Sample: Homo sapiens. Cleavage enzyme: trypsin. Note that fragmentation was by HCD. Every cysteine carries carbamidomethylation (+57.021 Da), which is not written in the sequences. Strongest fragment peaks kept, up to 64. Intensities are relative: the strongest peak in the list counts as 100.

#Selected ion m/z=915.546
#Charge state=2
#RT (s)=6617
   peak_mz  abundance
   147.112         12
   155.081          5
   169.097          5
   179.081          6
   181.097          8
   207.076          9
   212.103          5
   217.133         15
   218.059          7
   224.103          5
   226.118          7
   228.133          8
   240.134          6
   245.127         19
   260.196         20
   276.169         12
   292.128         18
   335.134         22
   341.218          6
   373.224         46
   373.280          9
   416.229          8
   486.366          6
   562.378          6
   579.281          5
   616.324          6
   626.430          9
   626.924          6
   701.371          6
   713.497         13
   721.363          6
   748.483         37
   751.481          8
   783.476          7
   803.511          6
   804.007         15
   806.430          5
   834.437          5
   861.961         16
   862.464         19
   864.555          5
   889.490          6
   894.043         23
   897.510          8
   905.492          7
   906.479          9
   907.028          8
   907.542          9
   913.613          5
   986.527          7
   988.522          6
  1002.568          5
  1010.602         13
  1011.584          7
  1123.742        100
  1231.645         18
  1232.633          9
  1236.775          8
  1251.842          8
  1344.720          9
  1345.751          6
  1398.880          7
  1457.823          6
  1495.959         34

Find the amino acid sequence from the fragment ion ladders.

The precursor m/z of 915.546 at charge 2+ translates to a neutral mass of 1829.077 Da.

Start at 19.018 (water plus a proton) and follow the y series from the C-terminus:
y1 147.112: +128.094 = K
y2 260.196: +113.084 = L/I
y3 373.280: +113.084 = L/I
y4 486.366: +113.086 = L/I
y? 713.497: +227.131 = a gap that could be A + R, or L/I + N, or Q + V
y? 913.613: +200.116 = a gap that could be L/I + S, or T + V
y? 1123.742: +210.129 = a gap that could be L/I + P
y? 1251.842: +128.100 = K
y? 1495.959: +244.117 = a gap that could be F + P, or L/I + M
The last y ion falls 334.13 short of MH+, which corresponds to residues left unassigned

b fragments, read from the N-terminus, starting with one proton (1.007):
b1 207.076: +206.069 = Y with the terminal +43.01
b2 335.134: +128.058 = Q
b? 1231.645: +896.511 = residues left unassigned
b? 1344.720: +113.075 = L/I
b? 1457.823: +113.103 = L/I
Subtracting water and the last b ion from MH+: 354.25 = residues left unassigned

From b 1231.645, y 713.497 and the neutral mass: 114.05 = possibly N, or G + G

Putting the steps together: [Carbamyl]-YQ[244.117]K[210.129][200.116][114.05]LLLLK. This is not a full sequence. L = Leu or Ile.

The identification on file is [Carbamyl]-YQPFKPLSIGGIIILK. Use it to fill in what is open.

- PF: calculated 244.121, observed 244.117
- PL: calculated 210.137, observed 210.129
- SI: calculated 200.116, observed 200.116
- GG: calculated 114.043, observed 114.05
The whole peptide comes to 1829.081 Da, against 1829.077 measured.

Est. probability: 0.99
Peaks accounted for: 147.112 = y1; 179.081 = a1; 207.076 = b1; 217.133 = internal PF-28; 226.118 = internal QP; 228.133 = internal IGG; 245.127 = internal PF; 260.196 = y2; 276.169 = internal FK; 335.134 = b2; 341.218 = internal IGGI; 373.224 = internal PFK; 373.280 = y3; 486.366 = y4; 562.378 = y11^2+; 616.324 = b11^2+; 626.430 = y12^2+; 713.497 = y7; 748.483 = y14^2+; 803.511 = y15-18^2+; 804.007 = y15-17^2+; 907.028 = precursor-17^2+; 913.613 = y9; 986.527 = b8-18; 1123.742 = y11; 1231.645 = b11; 1251.842 = y12; 1344.720 = b12; 1398.880 = y13; 1457.823 = b13; 1495.959 = y14